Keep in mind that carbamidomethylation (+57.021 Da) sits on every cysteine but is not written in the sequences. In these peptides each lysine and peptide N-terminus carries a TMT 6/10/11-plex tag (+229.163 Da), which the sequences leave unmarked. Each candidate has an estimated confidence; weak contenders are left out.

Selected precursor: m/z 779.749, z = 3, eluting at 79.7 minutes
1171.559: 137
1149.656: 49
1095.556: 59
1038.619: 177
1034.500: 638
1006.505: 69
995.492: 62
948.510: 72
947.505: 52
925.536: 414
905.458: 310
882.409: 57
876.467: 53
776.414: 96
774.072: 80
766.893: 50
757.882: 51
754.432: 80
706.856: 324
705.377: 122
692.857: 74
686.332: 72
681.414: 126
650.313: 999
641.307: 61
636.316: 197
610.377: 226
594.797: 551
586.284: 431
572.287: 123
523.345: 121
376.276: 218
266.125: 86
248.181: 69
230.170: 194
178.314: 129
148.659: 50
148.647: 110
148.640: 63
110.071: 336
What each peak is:
| m/z | ion |
|---|---|
| 376.276 | y1+ |
| 523.345 | y2+ |
| 610.377 | y3+ |
| 681.414 | y4+ |
| 925.536 | y6+ |
| 1038.619 | y7+ |
| 705.377 | b5+ |
| 776.414 | b6+ |
| 905.458 | b7+ |
| 1034.500 | b8+ |
| 1171.559 | b9+ |
| 586.284 | b9++ |
| 650.313 | b10++ |
| 706.856 | b11++ |
| 1149.656 | y8-NH3+ |
| 995.492 | y16-NH3++ |
| 641.307 | b10-H2O++ |
| 1006.505 | a8+ |
| 774.072 | p-NH3+++ |
| 266.125 | internal HQ |
| 110.071 | imm(H) |
| 230.170 | intact tag |
Assignment: TGPGYAEEHQLFPASFK
Assignment confidence: 0.99
Could also be: none
Mods: only the fixed ones; Molecular formula: C103[13C]8H163N23[15N]2O30; Intensity explained: 73%; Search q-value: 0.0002; Neutral mass: 2336.225 Da; Residues whose order the peaks leave open: T1-Y5, F12-P13

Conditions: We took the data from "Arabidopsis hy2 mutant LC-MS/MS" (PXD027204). The sample was obtained from Arabidopsis thaliana. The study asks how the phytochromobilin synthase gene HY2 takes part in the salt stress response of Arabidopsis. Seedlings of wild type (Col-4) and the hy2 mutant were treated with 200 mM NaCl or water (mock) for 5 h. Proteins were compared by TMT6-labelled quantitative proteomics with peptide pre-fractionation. The sample: strain: Col-4; material: seedlings; genotype: wild type; medium: half-strength Murashige and Skoog, 1% sucrose, agar; fraction: 5. enzyme=trypsin. Measured on Orbitrap Fusion Lumos (HCD).